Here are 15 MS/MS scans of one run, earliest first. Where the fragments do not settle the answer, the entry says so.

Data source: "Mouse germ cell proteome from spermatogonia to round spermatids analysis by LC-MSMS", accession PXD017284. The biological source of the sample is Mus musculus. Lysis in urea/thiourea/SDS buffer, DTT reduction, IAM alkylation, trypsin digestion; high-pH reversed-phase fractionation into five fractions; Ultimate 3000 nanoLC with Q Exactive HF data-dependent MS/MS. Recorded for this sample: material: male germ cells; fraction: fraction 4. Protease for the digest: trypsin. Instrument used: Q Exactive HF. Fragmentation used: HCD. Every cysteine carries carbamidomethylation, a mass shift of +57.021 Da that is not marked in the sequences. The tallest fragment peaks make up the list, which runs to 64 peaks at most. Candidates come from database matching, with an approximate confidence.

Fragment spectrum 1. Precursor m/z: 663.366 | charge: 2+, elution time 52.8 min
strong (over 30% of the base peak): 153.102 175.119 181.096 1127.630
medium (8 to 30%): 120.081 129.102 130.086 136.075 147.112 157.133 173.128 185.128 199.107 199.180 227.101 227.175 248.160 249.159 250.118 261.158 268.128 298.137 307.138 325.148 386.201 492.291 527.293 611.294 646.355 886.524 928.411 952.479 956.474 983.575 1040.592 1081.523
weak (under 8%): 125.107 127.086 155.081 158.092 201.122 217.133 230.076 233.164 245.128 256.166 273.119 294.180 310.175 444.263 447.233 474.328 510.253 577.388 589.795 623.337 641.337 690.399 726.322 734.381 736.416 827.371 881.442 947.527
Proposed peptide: LAALSDLNPSAPR picked at isotope +1 (0.70)
Assigned peaks: 175.12 y1, 185.13 b2, 956.47 y9, 157.13 a2, 527.29 y5, 256.17 b3, 158.09 y1-17, 736.42 y7-18, 641.34 y6

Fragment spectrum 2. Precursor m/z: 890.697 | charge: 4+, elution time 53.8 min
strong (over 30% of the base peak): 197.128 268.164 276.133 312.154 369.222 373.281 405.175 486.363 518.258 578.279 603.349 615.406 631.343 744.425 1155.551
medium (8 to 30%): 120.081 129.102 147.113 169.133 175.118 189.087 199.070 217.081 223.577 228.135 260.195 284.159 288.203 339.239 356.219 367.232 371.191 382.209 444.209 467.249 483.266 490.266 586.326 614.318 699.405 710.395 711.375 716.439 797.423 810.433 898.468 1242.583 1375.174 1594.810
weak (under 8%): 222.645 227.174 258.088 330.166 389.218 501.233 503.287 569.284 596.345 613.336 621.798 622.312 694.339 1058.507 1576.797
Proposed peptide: DTLNPVAVPVSSPTATKPSPANTASPCTSNINPPR picked at isotope +1 (0.90)
Intensity explained: 42%
Source protein: La-related protein 4 (Larp4, Q8BWW4)
Assigned peaks: 1155.55 y10, 369.22 y3, 268.16 int(PVA), 312.15 b3-18, 578.28 y10(2+), 1242.58 y11, 367.23 int(PVAV), 371.19 int(PVSS), 898.47 y8, 175.12 y1, 483.27 y4, 810.43 b8, 797.42 y7, 217.08 b2, 444.21 b4, 284.16 int(PVS), 189.09 a2, 711.38 b7, 1375.17 y27(2+), 199.07 b2-18, 382.21 int(NPVA), 710.40 y6, 569.28 y10-18(2+), 1058.51 y9, 621.80 y11(2+), 330.17 b3, 694.34 b7-17, 622.31 b6-18, 596.35 y5

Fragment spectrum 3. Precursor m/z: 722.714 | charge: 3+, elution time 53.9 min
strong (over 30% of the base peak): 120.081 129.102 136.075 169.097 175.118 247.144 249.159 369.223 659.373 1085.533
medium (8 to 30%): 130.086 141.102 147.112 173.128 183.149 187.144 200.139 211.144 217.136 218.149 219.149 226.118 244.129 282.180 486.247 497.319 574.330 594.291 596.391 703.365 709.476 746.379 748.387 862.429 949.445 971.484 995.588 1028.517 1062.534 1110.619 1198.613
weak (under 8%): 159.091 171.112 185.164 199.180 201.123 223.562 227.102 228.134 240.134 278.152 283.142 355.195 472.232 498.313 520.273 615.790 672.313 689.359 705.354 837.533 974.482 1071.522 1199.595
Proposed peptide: APILQDCGSLN[+0.9840]GTQIVKPPR picked at isotope +1 (0.90)
Intensity explained: 27%
Source protein: Mediator of DNA damage checkpoint protein 1 (Mdc1, Q5PSV9)
Assigned peaks: 369.22 y3, 169.10 b2, 249.16 y4(2+), 175.12 y1, 596.39 y5, 141.10 a2, 497.32 y4, 1110.62 y10, 282.18 b3, 995.59 y9, 709.48 y6, 498.31 y9(2+), 837.53 y7

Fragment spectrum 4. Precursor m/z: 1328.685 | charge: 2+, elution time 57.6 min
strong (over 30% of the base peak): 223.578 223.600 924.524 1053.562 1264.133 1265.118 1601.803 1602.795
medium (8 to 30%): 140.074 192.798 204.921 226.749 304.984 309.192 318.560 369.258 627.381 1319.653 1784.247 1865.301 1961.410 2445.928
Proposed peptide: VLRPPGGGSNFSLGFDEPAEQPVRK picked at isotope +2 (0.60)
Assigned peaks: 1602.80 b16+i, 1053.56 y9, 924.52 y8, 1601.80 b16, 369.26 b3, 627.38 y5

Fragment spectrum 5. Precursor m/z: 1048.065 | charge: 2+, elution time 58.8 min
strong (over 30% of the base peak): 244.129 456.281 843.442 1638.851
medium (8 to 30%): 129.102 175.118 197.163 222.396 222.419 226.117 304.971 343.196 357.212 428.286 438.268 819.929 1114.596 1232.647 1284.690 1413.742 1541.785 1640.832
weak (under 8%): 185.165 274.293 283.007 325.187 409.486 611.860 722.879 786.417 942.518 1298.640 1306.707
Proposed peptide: KDVLPGAEGLTAVGGQAGNLAR picked at isotope +1 (0.99)
Intensity explained: 74%
Source protein: ATP-binding cassette sub-family A member 2 (Abca2, P41234)
Assigned peaks: 1638.85 y18, 456.28 b4, 244.13 b2, 843.44 y9, 1284.69 y14, 428.29 a4, 226.12 b2-18, 175.12 y1, 819.93 y18(2+), 1413.74 y15, 1114.60 y12, 1541.79 y17, 343.20 b3, 438.27 b4-18, 942.52 y10, 786.42 y8, 325.19 b3-18

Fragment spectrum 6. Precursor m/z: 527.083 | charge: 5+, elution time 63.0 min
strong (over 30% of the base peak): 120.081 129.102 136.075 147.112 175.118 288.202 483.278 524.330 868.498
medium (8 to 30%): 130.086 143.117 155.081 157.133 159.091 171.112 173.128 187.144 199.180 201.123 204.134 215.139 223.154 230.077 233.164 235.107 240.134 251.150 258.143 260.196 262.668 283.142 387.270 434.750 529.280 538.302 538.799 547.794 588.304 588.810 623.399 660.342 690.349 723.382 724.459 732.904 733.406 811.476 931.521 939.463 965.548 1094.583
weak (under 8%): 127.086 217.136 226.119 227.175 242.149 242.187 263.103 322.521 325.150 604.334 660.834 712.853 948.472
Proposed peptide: KLKDDQTLDFYGIQPGSTVHVLR picked at isotope +1 (0.95)
Intensity explained: 60%
Source protein: Ubiquitin-like protein 7 (Ubl7, Q91W67)
Assigned peaks: 120.08 immonium F, 136.08 immonium Y, 483.28 y9(2+), 524.33 y4, 868.50 y8, 175.12 y1, 288.20 y2, 143.12 int(GI-28), 173.13 int(TV-28), 387.27 y3, 538.80 y10-17(2+), 155.08 int(PG), 623.40 y5, 262.67 y4(2+), 811.48 y7, 538.30 y10-18(2+), 201.12 int(TV), 171.11 int(GI), 529.28 b9(2+), 187.14 int(TL-28), 434.75 y8(2+), 235.11 int(DF-28), 283.14 int(QPG), 588.30 b15(3+), 965.55 y9, 215.14 int(TL), 242.15 int(IQ), 242.19 b2, 127.09 int(PG-28), 226.12 int(QP), 263.10 int(DF), 712.85 b12(2+), 322.52 y9(3+)

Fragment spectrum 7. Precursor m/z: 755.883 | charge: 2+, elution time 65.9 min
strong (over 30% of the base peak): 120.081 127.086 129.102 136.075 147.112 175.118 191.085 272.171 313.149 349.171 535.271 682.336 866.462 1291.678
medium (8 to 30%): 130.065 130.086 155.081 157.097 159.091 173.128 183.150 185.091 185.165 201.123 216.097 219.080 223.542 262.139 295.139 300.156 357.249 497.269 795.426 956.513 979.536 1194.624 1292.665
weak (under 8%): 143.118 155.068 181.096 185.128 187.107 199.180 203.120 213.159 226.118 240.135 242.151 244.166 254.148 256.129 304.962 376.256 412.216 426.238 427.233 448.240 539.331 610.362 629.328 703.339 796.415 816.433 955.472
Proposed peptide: M[+15.9949]APSQLALFSVSDK picked at isotope +1 (0.99)
Intensity explained: 61%
Source protein: Bifunctional purine biosynthesis protein ATIC (Atic, Q9CWJ9)
Assigned peaks: 191.09 a2, 129.10 y1-18, 120.08 immonium F, 535.27 y5, 866.46 y8, 313.15 int(PSQ), 147.11 y1, 1291.68 y12, 682.34 y6, 349.17 y3, 295.14 int(PSQ-18), 219.08 b2, 795.43 y7, 979.54 y9, 185.09 int(PS), 157.10 int(PS-28), 216.10 int(SQ), 130.09 y1-17, 1194.62 y11, 497.27 int(PSQLA), 262.14 y2, 155.08 b2-64, 242.15 int(QL), 185.13 int(LA), 187.11 int(SV), 256.13 int(APS), 448.24 y4

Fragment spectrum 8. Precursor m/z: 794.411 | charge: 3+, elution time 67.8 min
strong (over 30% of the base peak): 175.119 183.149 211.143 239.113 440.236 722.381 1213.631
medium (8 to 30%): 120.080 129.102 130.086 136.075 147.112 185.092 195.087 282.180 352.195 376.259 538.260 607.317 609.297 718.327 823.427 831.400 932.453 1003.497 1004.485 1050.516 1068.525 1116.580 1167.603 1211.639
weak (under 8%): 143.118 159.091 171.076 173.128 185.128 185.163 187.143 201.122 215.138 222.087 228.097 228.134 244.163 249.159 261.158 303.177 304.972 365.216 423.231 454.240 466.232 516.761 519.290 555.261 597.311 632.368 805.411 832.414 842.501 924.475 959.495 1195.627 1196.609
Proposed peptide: THLADAITTSGVPLATLYDHQR picked at isotope +1 (0.99)
Intensity explained: 73%
Source protein: Centrosome-associated protein 350 (Cep350, E9Q309)
Assigned peaks: 1213.63 y10, 239.11 b2, 440.24 y3, 183.15 int(PL-28), 211.14 int(PL), 175.12 y1, 722.38 b7, 609.30 b6, 718.33 y5, 1003.50 y8, 352.20 b3, 932.45 y7, 136.08 immonium Y, 607.32 y10(2+), 1050.52 b11-18, 538.26 b5, 282.18 int(PLA), 1068.53 b11, 1167.60 b12, 1116.58 y9, 823.43 b8, 831.40 y6, 187.14 int(IT-28), 185.13 int(LA), 805.41 b8-18, 215.14 int(IT), 423.23 b4, 555.26 y4, 303.18 y2, 1196.61 y10-17, 924.48 b9, 1195.63 y10-18

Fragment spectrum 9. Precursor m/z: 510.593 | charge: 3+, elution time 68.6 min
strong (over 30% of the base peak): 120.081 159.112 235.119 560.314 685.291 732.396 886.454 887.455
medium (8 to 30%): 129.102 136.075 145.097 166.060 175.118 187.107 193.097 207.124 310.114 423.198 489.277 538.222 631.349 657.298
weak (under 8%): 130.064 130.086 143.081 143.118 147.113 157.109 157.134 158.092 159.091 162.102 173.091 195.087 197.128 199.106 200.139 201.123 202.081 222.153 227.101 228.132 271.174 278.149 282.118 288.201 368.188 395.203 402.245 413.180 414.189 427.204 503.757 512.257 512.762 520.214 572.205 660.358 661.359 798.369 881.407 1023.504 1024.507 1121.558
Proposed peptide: N[+0.9840]GHIDFITAASNLR (0.98)
Intensity explained: 39%
Source protein: Ubiquitin-like modifier-activating enzyme 6 (Uba6, Q8C7R4)
Assigned peaks: 560.31 y5, 685.29 b6, 732.40 y7, 120.08 immonium F, 631.35 y6, 489.28 y4, 175.12 y1, 310.11 b3, 538.22 b5, 423.20 b4, 657.30 a6, 520.21 b5-18, 158.09 y1-17, 881.41 b8-18, 798.37 b7, 282.12 a3, 402.25 y3, 271.17 y2-17, 288.20 y2, 157.11 y1-18, 395.20 a4

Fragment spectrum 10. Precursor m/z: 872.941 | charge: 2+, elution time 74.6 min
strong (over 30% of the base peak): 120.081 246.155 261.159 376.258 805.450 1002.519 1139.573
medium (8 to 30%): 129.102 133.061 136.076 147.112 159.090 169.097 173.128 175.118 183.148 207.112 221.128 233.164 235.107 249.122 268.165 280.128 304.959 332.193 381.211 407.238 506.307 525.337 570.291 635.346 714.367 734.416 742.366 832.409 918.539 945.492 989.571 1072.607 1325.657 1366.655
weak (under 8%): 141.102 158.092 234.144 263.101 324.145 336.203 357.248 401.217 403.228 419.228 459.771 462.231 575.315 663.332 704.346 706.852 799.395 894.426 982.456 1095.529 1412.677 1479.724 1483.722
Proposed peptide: LFASWHGLQELTDAR picked at isotope +1 (0.99)
Intensity explained: 54%
Source protein: IQ calmodulin-binding motif-containing protein 1 (Iqcb1, Q8BP00)
Assigned peaks: 246.16 y2, 1002.52 y9, 120.08 immonium F, 1139.57 y10, 261.16 b2, 175.12 y1, 233.16 a2, 570.29 y10(2+), 742.37 b6, 1366.66 b12-17, 332.19 b3, 159.09 immonium W, 945.49 y8, 714.37 a6, 832.41 y7, 1325.66 y11, 1412.68 y12, 704.35 y6, 419.23 b4, 1483.72 y13, 799.40 b7, 324.15 int(WH), 575.32 y5, 462.23 y4, 401.22 b4-18, 706.85 y12(2+), 158.09 y1-17, 663.33 y11(2+)

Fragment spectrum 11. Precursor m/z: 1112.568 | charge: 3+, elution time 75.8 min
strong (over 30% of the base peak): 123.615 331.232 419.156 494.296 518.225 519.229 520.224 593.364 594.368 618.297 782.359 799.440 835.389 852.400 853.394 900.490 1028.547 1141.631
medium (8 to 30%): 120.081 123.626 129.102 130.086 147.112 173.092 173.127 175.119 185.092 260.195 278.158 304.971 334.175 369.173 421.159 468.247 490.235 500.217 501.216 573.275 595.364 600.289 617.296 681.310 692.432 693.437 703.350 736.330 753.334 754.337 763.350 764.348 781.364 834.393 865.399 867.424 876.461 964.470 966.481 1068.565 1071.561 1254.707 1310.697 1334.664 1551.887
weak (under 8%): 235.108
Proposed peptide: VDSPSHELVTSSLCSPSPSLLLQTPQAQSLR picked at isotope +1 (0.90)
Intensity explained: 16%
Source protein: Death domain-associated protein 6 (Daxx, O35613)
Assigned peaks: 799.44 y7, 900.49 y8, 1028.55 y9, 1141.63 y10, 964.47 b9, 865.40 b8, 1254.71 y11, 1551.89 y14, 175.12 y1, 1334.66 b13-18

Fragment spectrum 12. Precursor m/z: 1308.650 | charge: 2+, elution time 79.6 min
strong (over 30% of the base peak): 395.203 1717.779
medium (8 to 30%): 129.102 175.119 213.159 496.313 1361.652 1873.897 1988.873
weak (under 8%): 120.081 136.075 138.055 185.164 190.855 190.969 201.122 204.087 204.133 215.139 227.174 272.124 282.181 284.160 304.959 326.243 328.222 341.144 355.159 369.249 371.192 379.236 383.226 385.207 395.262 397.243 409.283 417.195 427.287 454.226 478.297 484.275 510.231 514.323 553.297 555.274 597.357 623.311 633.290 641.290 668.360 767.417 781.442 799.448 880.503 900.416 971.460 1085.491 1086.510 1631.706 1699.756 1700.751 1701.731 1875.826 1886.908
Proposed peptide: VLLTSIDGVPGSDYINANYIDGYR picked at isotope +1 (0.99)
Intensity explained: 74%
Source protein: Receptor-type tyrosine-protein phosphatase F (Ptprf, A2A8L5)
Assigned peaks: 1717.78 y15, 395.20 y3, 213.16 b2, 1873.90 y17, 496.31 b5-18, 175.12 y1, 1361.65 y11, 1988.87 y18, 1085.49 y9, 1700.75 y15-17, 326.24 b3, 185.16 a2, 510.23 y4, 971.46 y8, 880.50 b9-18, 1699.76 y15-18, 1086.51 y20-17(2+), 136.08 immonium Y, 215.14 int(LT), 272.12 int(DGV), 799.45 b8, 781.44 b8-18, 900.42 y7, 201.12 int(SI), 409.28 b4-18, 427.29 b4, 514.32 b5, 227.17 int(LL), 385.21 int(IDGV), 328.22 int(LLT), 633.29 int(PGSDYI), 417.20 int(TSID), 623.31 y5

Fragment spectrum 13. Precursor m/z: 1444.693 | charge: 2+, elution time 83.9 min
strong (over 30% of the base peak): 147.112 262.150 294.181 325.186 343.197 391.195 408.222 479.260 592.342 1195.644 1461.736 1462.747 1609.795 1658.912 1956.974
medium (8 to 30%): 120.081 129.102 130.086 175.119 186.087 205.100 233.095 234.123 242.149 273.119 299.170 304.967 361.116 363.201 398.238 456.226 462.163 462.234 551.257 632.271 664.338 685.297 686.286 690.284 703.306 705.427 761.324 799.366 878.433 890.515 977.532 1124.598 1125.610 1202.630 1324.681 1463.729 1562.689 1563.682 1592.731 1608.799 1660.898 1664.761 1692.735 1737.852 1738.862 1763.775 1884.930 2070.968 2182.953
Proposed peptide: AGLTMNDIDAFEFHEAFSGQILANFK picked at isotope +2 (0.99)
Intensity explained: 72%
Source protein: Trifunctional enzyme subunit beta, mitochondrial (Hadhb, Q99JY0)
Assigned peaks: 479.26 y4, 592.34 y5, 408.22 y3, 294.18 y2, 1462.75 y13+i, 325.19 b4-18, 1195.64 y11, 343.20 b4, 1461.74 y13, 147.11 y1, 1609.80 y14+i, 391.20 y3-17, 977.53 y9, 120.08 immonium F, 703.31 b7, 1324.68 y12, 1738.86 y15+i, 890.52 y8, 1125.61 y10+i, 462.16 int(TMND), 705.43 y6, 129.10 y1-18, 686.29 b7-17, 242.15 b3, 1563.68 b14+i, 2070.97 y18, 462.23 y4-17, 1608.80 y14, 1884.93 y16, 186.09 int(GQ), 456.23 b5-18, 233.10 int(TM), 1737.85 y15, 361.12 int(MND), 1124.60 y10, 205.10 int(TM-28), 299.17 int(GQI), 273.12 int(SGQ), 685.30 b7-18, 130.09 y1-17, 799.37 b8-17, 1562.69 b14

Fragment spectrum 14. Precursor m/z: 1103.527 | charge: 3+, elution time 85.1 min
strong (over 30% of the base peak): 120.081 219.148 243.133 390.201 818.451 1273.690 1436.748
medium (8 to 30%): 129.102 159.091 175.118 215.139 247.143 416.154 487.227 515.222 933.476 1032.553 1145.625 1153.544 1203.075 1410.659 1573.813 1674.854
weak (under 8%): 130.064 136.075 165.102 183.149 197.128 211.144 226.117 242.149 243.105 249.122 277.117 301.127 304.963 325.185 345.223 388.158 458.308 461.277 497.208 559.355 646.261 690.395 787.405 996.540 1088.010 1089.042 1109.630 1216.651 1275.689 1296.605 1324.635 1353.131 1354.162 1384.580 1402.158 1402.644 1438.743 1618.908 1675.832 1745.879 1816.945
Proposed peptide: LEFVN[+0.9840]GGWVMNDEAATHYGAIVDQMTLGLR (0.80); alternatively LEFVNGGWVMNDEAATHYGAIVDQMTLGLR picked at isotope +1 (0.05)
Either deamidation, or the instrument picked a heavier isotope.
Source protein: Lysosomal alpha-mannosidase (Man2b1, O09159)
Assigned peaks, taking the likeliest candidate: 243.13 b2, 120.08 immonium F, 390.20 b3, 1273.69 y12, 818.45 y7, 1436.75 y13, 219.15 int(FV-28), 215.14 a2, 1573.81 y14, 1032.55 y9, 175.12 y1, 933.48 y8, 1153.54 y21(2+), 1674.85 y15, 1410.66 y26(2+), 416.15 int(N[+0.9840]GGW), 1203.08 y22(2+), 159.09 immonium W, 1145.63 y10, 247.14 int(FV), 1353.13 y25(2+), 1088.01 y20(2+), 277.12 int(EF), 249.12 int(EF-28), 1216.65 y11, 345.22 y3, 559.36 y5, 136.08 immonium Y, 1745.88 y16, 1324.64 y24(2+), 1816.95 y17, 458.31 y4, 1402.16 y26-17(2+), 301.13 int(HY), 787.41 y14(2+), 690.40 y6, 242.15 int(GAI)

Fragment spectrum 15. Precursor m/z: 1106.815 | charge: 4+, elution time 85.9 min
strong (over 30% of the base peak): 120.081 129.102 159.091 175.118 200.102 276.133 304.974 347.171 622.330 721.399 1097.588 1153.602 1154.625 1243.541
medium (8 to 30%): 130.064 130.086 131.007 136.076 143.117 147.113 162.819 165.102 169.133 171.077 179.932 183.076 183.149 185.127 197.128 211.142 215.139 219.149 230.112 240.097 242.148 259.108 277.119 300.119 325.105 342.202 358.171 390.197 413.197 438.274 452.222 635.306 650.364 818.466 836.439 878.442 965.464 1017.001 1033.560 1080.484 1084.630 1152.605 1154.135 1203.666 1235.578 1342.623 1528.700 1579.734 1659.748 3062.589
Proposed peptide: KTQLEHILLRPDTYIGSVELVTQQMWVYDEDVGINYR picked at isotope +2 (0.90)
Intensity explained: 31%
Source protein: DNA topoisomerase 2-alpha (Top2a, Q01320)
Assigned peaks: 1243.54 y10, 175.12 y1, 159.09 immonium W, 721.40 y6, 622.33 y5, 1097.59 b19(2+), 136.08 immonium Y, 1528.70 y12, 1342.62 y11, 1154.14 b20(2+), 358.17 int(TQQ), 3062.59 b26-18, 1080.48 y9, 452.22 y3, 1203.67 b21(2+), 1659.75 y13, 965.46 y8, 342.20 int(VEL)